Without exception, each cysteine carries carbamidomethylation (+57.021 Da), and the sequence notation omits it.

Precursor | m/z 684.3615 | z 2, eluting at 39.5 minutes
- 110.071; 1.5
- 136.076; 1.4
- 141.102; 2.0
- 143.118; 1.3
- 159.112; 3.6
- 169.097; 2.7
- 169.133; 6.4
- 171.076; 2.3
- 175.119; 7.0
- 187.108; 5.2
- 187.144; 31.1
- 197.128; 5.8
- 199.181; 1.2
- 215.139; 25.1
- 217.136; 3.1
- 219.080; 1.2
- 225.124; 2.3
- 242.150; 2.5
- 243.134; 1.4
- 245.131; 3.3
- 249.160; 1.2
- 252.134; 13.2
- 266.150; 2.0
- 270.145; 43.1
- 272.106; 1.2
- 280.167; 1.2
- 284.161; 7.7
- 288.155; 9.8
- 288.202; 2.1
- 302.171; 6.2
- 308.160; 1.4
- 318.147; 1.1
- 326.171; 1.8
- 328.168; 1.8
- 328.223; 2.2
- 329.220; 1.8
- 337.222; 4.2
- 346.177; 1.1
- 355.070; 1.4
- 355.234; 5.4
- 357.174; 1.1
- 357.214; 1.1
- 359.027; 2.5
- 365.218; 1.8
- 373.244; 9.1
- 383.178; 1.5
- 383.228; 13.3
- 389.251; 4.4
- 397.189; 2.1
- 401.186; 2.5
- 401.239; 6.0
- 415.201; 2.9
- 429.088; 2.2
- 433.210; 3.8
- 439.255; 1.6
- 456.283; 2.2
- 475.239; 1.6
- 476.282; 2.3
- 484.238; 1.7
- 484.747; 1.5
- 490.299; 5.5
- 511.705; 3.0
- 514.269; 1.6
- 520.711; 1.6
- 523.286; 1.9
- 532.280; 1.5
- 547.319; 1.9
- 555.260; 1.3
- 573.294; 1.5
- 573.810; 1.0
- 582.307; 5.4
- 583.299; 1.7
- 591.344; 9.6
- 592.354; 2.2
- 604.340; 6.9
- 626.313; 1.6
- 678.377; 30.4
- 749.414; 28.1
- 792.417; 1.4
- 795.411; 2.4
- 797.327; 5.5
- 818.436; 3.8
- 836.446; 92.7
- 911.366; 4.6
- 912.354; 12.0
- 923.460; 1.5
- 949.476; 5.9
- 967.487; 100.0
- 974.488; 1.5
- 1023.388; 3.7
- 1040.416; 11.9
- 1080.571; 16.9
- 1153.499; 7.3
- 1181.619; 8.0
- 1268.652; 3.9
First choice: VSTIMSASTTTLR
P(correct): 99%
Mods: none | Calculated mass: 1366.7126 Da | Precursor error: -3.0 ppm | Intensity explained: 76% | Neutral mass: 1366.708 Da
Peak annotations: a2 = 159.112; b2-H2O = 169.097; y1 = 175.119; b2 = 187.108; int(TI-CO) = 187.144; int(TI-H2O) = 197.128; int(TI) = 215.139; int(IM-CO) = 217.136; int(MS) = 219.080; int(IM) = 245.131; b3-H2O = 270.145; int(STI-H2O) = 284.161; b3 = 288.155; y2 = 288.202; int(STI) = 302.171; int(TIM-H2O) = 328.168; int(TIM) = 346.177; a4 = 373.244; b4-H2O = 383.228; y3 = 389.251; b4 = 401.239; int(STIM) = 433.210; y9-H2O++ = 475.239; y4 = 490.299; b5-H2O = 514.269; b5 = 532.280; y11-H2O++ = 582.307; y5 = 591.344; y12-NH3++ = 626.313; y6 = 678.377; y7 = 749.414; y8-H2O = 818.436; y8 = 836.446; y9-H2O = 949.476; y9 = 967.487; y10 = 1080.571; y11 = 1181.619; y12 = 1268.652

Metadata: The sample was taken from Homo sapiens. These are HCD spectra.